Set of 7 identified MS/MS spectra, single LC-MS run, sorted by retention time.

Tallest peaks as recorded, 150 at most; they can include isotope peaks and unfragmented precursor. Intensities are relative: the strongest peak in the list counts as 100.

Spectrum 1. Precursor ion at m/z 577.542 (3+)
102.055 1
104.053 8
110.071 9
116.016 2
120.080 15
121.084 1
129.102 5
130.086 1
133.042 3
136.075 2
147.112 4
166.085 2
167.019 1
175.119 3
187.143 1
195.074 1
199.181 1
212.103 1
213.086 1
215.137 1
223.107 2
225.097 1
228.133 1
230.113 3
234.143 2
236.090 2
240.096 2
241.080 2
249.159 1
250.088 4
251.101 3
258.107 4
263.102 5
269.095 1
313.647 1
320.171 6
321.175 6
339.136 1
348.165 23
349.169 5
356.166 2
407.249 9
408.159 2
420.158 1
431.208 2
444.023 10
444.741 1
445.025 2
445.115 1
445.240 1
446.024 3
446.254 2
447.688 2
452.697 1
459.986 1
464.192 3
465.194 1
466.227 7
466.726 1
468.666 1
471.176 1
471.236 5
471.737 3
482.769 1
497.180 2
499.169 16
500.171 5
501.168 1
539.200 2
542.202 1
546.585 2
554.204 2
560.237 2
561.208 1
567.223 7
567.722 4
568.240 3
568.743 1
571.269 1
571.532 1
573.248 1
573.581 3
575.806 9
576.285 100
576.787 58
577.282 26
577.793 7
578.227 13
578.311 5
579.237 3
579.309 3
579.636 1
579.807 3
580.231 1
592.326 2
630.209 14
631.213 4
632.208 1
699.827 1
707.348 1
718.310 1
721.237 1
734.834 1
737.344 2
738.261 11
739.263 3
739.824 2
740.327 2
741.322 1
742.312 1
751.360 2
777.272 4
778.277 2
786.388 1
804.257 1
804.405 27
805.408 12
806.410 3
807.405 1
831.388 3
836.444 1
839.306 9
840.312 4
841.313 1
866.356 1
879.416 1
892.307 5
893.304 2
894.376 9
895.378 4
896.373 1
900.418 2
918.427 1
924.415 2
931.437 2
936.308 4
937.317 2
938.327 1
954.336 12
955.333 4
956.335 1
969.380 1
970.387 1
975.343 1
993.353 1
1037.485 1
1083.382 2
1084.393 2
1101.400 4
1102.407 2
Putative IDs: {"HSNC(cam)MFDTC(cam)NC(cam)ER": 0.99}
Explained intensity: 25%; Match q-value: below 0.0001; Specificity: one end was not made by the enzyme
Identified fragments:
ion	m/z
y1	175.119
y3	464.192
y5	738.261
y6	839.306
y6++	420.158
y7	954.336
y8	1101.400
b2	225.097
b3	339.136
b4	499.169
b4++	250.088
b5	630.209
b6	777.272
b7	892.307
b8	993.353
b8++	497.180
y4-NH3	561.208
y5-NH3	721.237
y7-H2O++	468.666
y8-H2O	1083.382
y8-H2O++	542.202
b4-H2O++	241.080
b8-H2O	975.343
a4	471.176
p-H2O+++	571.532
imm. E	102.055
imm. M	104.053
imm. H	110.071
imm. F	120.080
imm. C(cam)	133.042
imm. F M+1	121.084
y3 M+1	465.194
b4 M+1	500.171
b5 M+1	631.213
y5 M+1	739.263
b6 M+1	778.277
y6 M+1	840.312
y6 M+2	841.313
b7 M+1	893.304
y7 M+1	955.333
y7 M+2	956.335
y8-H2O M+1	1084.393
y8 M+1	1102.407

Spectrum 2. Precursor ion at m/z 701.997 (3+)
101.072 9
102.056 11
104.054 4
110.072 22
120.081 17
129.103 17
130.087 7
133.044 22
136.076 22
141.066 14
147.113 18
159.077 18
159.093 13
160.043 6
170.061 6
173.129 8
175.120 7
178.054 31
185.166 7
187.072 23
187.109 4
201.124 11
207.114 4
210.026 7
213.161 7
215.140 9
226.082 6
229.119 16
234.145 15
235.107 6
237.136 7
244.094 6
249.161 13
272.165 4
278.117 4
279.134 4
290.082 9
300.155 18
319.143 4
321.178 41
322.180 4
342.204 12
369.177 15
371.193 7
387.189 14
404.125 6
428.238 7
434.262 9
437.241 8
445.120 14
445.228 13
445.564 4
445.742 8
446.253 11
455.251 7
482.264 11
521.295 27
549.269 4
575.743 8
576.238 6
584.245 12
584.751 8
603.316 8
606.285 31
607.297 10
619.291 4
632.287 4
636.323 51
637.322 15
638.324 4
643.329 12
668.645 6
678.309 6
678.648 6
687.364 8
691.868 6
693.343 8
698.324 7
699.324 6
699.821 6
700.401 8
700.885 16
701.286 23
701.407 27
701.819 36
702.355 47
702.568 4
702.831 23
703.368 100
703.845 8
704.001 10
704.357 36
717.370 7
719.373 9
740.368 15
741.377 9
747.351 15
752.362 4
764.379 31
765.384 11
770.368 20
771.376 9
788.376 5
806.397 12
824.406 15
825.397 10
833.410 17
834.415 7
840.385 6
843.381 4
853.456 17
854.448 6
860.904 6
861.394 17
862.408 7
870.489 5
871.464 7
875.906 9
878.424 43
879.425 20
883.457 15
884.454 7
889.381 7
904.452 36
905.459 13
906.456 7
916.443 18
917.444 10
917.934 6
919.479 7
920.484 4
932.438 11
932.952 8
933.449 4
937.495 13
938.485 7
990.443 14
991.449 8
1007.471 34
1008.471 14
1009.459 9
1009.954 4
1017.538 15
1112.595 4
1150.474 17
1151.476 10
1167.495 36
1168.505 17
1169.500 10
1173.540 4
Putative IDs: {"ADLAK(hex)YIC(cam)ENQDSISSK": 0.90}
Explained intensity: 37%; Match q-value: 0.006
Identified fragments:
ion	m/z
y1	147.113
y2	234.145
y3	321.178
y4	434.262
y5	521.295
y6	636.323
y7	764.379
y8	878.424
y9	1007.471
y10	1167.495
b2	187.072
b3	300.155
b4	371.193
b6	824.406
b7	937.495
b8++	549.269
y1-H2O	129.103
y1-NH3	130.087
y6-NH3	619.291
y7-NH3	747.351
y8-NH3	861.394
y9-NH3	990.443
y10-NH3	1150.474
y10-NH3++	575.743
y11-NH3++	632.287
b5-H2O	643.329
b6-H2O	806.397
b7-H2O	919.479
a2	159.077
a3	272.165
int. C(cam)EN	404.125
imm. Q	101.072
imm. E	102.056
imm. C(cam)	133.044
imm. Y	136.076
y3 M+1	322.180
y6 M+1	637.322
y6 M+2	638.324
y7 M+1	765.384
y8 M+1	879.425
b7-H2O M+1	920.484
y9-NH3 M+1	991.449
y9 M+1	1008.471
y10-NH3 M+1	1151.476
y10 M+1	1168.505
y10 M+2	1169.500

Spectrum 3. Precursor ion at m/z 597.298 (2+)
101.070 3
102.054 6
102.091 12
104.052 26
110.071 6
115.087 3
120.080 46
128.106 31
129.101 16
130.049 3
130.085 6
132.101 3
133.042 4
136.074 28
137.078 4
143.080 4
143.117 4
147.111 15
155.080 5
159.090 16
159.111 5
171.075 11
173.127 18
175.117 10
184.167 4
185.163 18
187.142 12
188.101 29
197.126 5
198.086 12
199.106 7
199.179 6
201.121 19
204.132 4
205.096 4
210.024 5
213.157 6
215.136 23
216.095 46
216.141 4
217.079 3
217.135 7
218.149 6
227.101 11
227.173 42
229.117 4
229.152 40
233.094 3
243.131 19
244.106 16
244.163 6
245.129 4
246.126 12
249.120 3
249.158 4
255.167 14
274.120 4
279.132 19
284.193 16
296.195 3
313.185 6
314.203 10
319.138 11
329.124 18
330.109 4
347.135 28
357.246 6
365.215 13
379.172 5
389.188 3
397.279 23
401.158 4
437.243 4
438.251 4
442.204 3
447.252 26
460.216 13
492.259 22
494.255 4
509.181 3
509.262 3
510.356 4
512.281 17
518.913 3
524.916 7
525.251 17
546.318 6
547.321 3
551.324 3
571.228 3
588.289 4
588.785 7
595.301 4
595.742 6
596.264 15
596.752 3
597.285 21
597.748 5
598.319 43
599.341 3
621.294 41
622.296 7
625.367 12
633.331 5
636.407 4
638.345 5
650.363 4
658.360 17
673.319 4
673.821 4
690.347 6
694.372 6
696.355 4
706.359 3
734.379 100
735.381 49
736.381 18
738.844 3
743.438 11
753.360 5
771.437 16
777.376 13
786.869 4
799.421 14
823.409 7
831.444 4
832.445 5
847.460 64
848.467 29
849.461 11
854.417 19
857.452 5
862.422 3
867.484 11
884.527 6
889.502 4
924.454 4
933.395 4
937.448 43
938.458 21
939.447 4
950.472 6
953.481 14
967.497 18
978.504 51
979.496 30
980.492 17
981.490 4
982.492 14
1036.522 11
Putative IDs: {"NTMILEICTR": 0.99}
Explained intensity: 32%; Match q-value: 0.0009
Identified fragments:
ion	m/z
y1	175.117
y3	379.172
y4	492.259
y5	621.294
y6	734.379
y7	847.460
y8	978.504
b2	216.095
b3	347.135
b4	460.216
b2-H2O	198.086
b3-H2O	329.124
b3-NH3	330.109
b4-H2O	442.204
a2	188.101
a3	319.138
p-H2O++	588.289
p-NH3++	588.785
imm. E	102.054
imm. M	104.052
y5 M+1	622.296
y6 M+1	735.381
y6 M+2	736.381
y7 M+1	848.467

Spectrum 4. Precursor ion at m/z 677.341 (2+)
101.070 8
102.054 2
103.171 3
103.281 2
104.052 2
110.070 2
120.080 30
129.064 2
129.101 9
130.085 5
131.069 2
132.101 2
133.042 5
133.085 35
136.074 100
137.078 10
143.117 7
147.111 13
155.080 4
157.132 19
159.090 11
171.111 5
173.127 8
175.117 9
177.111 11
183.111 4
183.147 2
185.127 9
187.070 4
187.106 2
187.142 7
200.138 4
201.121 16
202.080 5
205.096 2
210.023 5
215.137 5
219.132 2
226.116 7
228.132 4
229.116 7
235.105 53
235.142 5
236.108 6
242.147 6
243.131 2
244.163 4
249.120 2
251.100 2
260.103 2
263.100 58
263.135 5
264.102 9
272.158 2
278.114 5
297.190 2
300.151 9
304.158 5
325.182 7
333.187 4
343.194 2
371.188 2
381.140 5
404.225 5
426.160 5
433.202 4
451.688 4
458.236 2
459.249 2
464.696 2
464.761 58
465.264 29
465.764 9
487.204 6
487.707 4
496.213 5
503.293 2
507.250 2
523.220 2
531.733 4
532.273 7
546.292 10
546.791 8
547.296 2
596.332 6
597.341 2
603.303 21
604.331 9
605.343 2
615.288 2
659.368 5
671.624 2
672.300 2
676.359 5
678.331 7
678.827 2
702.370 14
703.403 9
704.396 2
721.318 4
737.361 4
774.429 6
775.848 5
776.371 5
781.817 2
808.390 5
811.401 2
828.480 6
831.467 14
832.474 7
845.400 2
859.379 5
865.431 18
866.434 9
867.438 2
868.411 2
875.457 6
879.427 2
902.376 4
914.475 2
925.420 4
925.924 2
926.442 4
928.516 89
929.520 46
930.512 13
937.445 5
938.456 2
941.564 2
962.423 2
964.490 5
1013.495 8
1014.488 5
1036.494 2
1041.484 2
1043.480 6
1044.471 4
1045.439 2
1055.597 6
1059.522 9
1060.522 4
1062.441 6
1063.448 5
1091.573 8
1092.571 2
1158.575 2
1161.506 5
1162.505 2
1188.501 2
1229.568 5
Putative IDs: {"DFYPGAVTVAWK": 0.99}
Explained intensity: 57%; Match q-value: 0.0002; Specificity: one end was not made by the enzyme
Identified fragments:
ion	m/z
y1	147.111
y2	333.187
y3	404.225
y4	503.293
y5	604.331
y6	703.403
y8	831.467
y9	928.516
y9++	464.761
y10	1091.573
y10++	546.292
b2	263.100
b3	426.160
b4	523.220
y1-H2O	129.101
y1-NH3	130.085
a2	235.105
int. GA-CO	101.070
int. GA	129.064
int. AV-CO	143.117
int. PG	155.080
int. AV	171.111
int. VT-CO	173.127
int. VT-H2O	183.111
int. VT	201.121
int. PGA	226.116
int. GAV	228.132
int. AVT	272.158
int. PGAV	325.182
int. TVAW	458.236
imm. F	120.080
imm. Y	136.074
imm. W	159.090
imm. Y M+1	137.078
a2 M+1	236.108
b2 M+1	264.102
y9++ M+1	465.264
y9++ M+2	465.764
y10++ M+1	546.791
y10++ M+2	547.296
y8 M+1	832.474
y9 M+1	929.520
y10 M+1	1092.571

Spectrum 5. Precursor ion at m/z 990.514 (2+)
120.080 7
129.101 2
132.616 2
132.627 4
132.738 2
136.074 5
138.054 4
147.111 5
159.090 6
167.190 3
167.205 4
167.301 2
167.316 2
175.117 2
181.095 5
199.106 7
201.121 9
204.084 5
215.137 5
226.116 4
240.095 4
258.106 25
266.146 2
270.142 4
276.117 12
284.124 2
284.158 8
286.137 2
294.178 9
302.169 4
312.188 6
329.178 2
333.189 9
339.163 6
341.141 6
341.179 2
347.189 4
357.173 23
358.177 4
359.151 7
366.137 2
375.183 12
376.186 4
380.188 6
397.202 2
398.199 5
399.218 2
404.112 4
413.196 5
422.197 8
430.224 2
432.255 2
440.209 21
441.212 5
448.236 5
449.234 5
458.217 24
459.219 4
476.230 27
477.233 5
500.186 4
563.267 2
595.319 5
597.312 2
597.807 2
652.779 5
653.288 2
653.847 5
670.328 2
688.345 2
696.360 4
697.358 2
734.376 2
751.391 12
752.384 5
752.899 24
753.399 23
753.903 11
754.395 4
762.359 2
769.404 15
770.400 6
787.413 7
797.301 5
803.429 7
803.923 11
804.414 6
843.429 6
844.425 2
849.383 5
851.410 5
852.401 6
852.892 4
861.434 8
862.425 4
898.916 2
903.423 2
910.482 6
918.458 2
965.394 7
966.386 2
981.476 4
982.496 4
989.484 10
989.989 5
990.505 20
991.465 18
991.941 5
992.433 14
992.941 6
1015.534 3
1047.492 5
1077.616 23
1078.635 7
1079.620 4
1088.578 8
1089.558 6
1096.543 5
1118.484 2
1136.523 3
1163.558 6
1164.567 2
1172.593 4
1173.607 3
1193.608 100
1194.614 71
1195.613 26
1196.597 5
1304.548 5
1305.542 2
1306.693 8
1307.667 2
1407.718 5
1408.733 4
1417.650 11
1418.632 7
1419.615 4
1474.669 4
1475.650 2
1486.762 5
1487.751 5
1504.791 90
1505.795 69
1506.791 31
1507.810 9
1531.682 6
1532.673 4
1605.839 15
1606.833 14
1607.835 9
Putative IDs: {"SSTVTPTLPGETLTYVWK": 0.99}
Explained intensity: 61%; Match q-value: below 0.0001; Specificity: one end was not made by the enzyme
Identified fragments:
ion	m/z
y1	147.111
y2	333.189
y3	432.255
y4	595.319
y5	696.360
y10	1193.608
y10++	597.312
y11	1306.693
y11++	653.847
y13	1504.791
y13++	752.899
y14	1605.839
y14++	803.429
b3	276.117
b4	375.183
b5	476.230
b8	787.413
y1-H2O	129.101
b3-H2O	258.106
b4-H2O	357.173
b5-H2O	458.217
b8-H2O	769.404
a4	347.189
a5	448.236
p++	990.505
int. TP-H2O	181.095
int. TP	199.106
int. TV	201.121
int. TL	215.137
int. PGE	284.124
int. TVT-H2O	284.158
int. PTL-H2O	294.178
int. TVT	302.169
int. PTL	312.188
int. LPGE	397.202
int. TVTP	399.218
imm. Y	136.074
imm. W	159.090
b4-H2O M+1	358.177
b4 M+1	376.186
b5-H2O M+1	459.219
b5 M+1	477.233
y5 M+1	697.358
y13++ M+1	753.399
y13++ M+2	753.903
y10 M+1	1194.614
y10 M+2	1195.613
y13 M+1	1505.795
y13 M+2	1506.791
y14 M+1	1606.833
y14 M+2	1607.835

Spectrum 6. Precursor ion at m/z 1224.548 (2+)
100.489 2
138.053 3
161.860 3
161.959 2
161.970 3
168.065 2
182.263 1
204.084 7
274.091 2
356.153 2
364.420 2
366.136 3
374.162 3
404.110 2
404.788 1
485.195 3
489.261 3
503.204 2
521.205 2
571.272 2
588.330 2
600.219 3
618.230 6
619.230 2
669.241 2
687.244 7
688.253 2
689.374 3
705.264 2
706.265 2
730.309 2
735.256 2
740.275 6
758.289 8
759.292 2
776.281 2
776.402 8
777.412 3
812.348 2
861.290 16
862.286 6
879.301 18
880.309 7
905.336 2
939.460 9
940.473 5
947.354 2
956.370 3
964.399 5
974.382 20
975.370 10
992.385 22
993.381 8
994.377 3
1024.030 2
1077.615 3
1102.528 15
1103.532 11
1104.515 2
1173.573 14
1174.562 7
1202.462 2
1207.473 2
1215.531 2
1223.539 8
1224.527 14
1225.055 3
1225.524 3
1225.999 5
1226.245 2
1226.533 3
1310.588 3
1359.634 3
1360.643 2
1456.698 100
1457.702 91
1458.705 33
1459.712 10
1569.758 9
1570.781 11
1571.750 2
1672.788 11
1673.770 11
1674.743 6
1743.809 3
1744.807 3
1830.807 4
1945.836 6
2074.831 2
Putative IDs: {"SGAGTEDSACIPWAYYSTVDQVK": 0.99}
Explained intensity: 73%; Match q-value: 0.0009
Identified fragments:
ion	m/z
y4	489.261
y5	588.330
y6	689.374
y7	776.402
y8	939.460
y9	1102.528
y10	1173.573
y11	1359.634
y12	1456.698
y13	1569.758
y14	1672.788
y15	1743.809
b5	374.162
b6	503.204
b7	618.230
b8	705.264
b10	879.301
b11	992.385
b20	2074.831
b5-H2O	356.153
b6-H2O	485.195
b7-H2O	600.219
b8-H2O	687.244
b9-H2O	758.289
b10-H2O	861.290
b11-H2O	974.382
a11	964.399
p-H2O++	1215.531
b7 M+1	619.230
b8-H2O M+1	688.253
b9-H2O M+1	759.292
y7 M+1	777.412
b10-H2O M+1	862.286
b10 M+1	880.309
b11 M+1	993.381
b11 M+2	994.377
y9 M+1	1103.532
y11 M+1	1360.643
y12 M+1	1457.702
y12 M+2	1458.705
y12 M+3	1459.712
y15 M+1	1744.807

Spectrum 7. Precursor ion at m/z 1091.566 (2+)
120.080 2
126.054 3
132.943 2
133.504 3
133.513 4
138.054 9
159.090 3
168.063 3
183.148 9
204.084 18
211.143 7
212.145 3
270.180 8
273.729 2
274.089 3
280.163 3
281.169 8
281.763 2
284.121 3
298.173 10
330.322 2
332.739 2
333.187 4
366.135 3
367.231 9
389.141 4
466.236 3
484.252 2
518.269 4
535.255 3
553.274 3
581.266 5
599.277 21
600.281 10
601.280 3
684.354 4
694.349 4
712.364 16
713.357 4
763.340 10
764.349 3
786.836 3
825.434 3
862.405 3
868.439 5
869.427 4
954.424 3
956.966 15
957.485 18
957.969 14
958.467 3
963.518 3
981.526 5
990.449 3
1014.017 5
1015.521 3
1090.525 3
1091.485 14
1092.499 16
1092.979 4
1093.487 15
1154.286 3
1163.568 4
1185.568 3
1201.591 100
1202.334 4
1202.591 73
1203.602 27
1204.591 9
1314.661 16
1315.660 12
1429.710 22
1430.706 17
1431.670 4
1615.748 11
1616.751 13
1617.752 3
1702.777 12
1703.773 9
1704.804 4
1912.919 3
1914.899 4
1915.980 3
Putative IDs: {"GVLPLSWDIPELVNMGQWK": 0.90}
Explained intensity: 64%; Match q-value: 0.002; Specificity: one end was not made by the enzyme
Identified fragments:
ion	m/z
y2	333.187
y4	518.269
y6	763.340
y7	862.405
y10	1201.591
y11	1314.661
y12	1429.710
y13	1615.748
y14	1702.777
y16	1912.919
y16++	956.966
b3	270.180
b4	367.231
b8	868.439
b9	981.526
b9-H2O	963.518
int. PLS-H2O	280.163
int. PLS	298.173
int. SWD	389.141
int. PLSW	484.252
int. PLSWD	599.277
int. PLSWDI	712.364
imm. W	159.090
int. PLSWD M+1	600.281
int. PLSWD M+2	601.280
y6 M+1	764.349
y10 M+1	1202.591
y10 M+2	1203.602
y11 M+1	1315.660
y12 M+1	1430.706
y13 M+1	1616.751
y13 M+2	1617.752
y14 M+1	1703.773

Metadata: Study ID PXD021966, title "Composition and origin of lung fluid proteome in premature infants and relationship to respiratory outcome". This one is from Homo sapiens. Recorded for this sample: material: tracheal aspirate; clinical group: intubated premature infant with lung injury. The protease here was trypsin. Spectra were acquired by HCD fragmentation; the instrument was Q Exactive.